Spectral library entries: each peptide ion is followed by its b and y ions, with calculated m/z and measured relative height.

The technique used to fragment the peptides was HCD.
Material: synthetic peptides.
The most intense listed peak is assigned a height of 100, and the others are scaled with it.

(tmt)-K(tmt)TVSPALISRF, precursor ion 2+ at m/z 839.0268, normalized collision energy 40
[166.086,2] = y1, [322.187,6] = y2,
[409.219,7] = y3, [486.318,5] = b5 2+,
[521.837,100] = b6 2+, [578.379,53] = b7 2+,
[587.428,29] = b1, [634.921,9] = b8 2+,
[678.437,5] = b9 2+, [688.476,16] = b2,
[756.487,10] = b10 2+, [787.544,15] = b3,
[803.477,15] = y7, [874.576,16] = b4,
[890.509,8] = y8, [971.629,3] = b5,
[989.578,6] = y9, [1042.666,18] = b6,
[1090.625,14] = y10, [1155.750,12] = b7,
[1268.834,3] = b8

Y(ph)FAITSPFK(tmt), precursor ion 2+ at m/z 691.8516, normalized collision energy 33
[354.218,5] = y4 2+, [376.276,20] = y1,
[391.105,100] = b2, [462.142,72] = b3,
[523.344,8] = y2, [575.227,5] = b4,
[620.397,100] = y3, [676.274,3] = b5,
[707.429,55] = y4, [808.477,82] = y5,
[921.561,14] = y6, [992.598,4] = y7

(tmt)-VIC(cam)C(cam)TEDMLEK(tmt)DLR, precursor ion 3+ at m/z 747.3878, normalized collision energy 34
[175.119,9] = y1, [288.203,100] = y2,
[329.239,14] = b1, [380.748,4] = y4 2+,
[403.230,1] = y3, [442.323,8] = b2,
[445.269,1] = y5 2+, [501.811,1] = y6 2+,
[567.331,27] = y7 2+, [602.353,4] = b3,
[624.845,6] = y8 2+, [762.384,2] = b4,
[819.905,2] = y11 2+, [863.432,1] = b5,
[889.530,1] = y5, [899.920,5] = y12 2+,
[919.467,2] = b11 2+, [956.462,8] = y13 2+,
[976.980,61] = b12 2+, [992.474,2] = b6,
[1002.615,1] = y6, [1033.522,5] = b13 2+,
[1107.501,11] = b7, [1238.542,1] = b8

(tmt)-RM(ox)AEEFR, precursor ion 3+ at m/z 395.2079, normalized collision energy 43
[175.119,82] = y1, [193.639,35] = b1 2+,
[322.187,100] = y2, [367.197,2] = b4 2+,
[451.230,36] = y3, [505.252,9] = b6 2+,
[580.273,22] = y4, [651.310,24] = y5